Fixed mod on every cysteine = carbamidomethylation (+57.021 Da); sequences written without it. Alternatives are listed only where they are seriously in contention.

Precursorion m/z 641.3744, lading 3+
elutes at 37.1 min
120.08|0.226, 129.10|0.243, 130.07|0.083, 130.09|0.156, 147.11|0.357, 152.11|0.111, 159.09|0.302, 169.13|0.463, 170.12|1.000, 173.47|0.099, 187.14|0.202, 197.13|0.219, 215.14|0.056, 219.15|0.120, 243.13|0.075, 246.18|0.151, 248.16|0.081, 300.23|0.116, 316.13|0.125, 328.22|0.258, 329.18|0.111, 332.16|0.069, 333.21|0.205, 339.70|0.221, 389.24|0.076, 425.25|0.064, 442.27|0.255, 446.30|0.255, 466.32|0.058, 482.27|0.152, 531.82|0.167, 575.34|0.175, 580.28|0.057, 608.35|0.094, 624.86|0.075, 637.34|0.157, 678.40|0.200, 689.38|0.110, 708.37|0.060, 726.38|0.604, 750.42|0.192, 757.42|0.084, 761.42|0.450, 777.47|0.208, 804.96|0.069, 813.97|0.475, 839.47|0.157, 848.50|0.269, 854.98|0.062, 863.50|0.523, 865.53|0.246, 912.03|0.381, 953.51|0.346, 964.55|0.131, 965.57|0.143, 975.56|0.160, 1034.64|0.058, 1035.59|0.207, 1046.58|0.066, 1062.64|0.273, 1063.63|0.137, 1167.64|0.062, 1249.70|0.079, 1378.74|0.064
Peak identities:
- 147.11: y1
- 246.18: y2
- 333.21: y3
- 446.30: y4
- 575.34: y5
- 761.42: y6
- 975.56: y7
- 1046.58: y8
- 757.42: y12++
- 813.97: y13++
- 863.50: y14++
- 912.03: y15++
- 608.35: y15+++
- 197.13: b2
- 777.47: b7
- 389.24: b7++
- 129.10: y1-H2O
- 130.09: y1-NH3
- 215.14: y4-NH3++
- 804.96: y13-H2O++
- 854.98: y14-NH3++
- 169.13: a2
- 466.32: int. PVIR
- 678.40: int. PVIRPD
- 159.09: imm. W
Candidates:
1. VPVIRPDVAK[+86.0368]WELSVK (probable)
Mods: hydroxyisobutyrylation on K10 | Precursor error: -1.2 ppm | Explained intensity: 44% | Bonds covered: 13 of 15 | Protein match: Propionyl-CoA carboxylase alpha chain, mitochondrial (Pcca, Q91ZA3) | Protein positions: 545-560 | Species: Mus musculus

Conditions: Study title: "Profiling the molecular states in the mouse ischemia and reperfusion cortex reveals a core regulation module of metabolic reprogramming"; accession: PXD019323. This sample is of Mus musculus origin. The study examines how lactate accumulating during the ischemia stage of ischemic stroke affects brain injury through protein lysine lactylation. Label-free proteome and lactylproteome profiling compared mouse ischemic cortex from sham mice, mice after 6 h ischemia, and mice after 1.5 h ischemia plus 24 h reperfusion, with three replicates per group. The digestion used trypsin. Fragment spectra were generated by HCD and measured on Q Exactive Plus.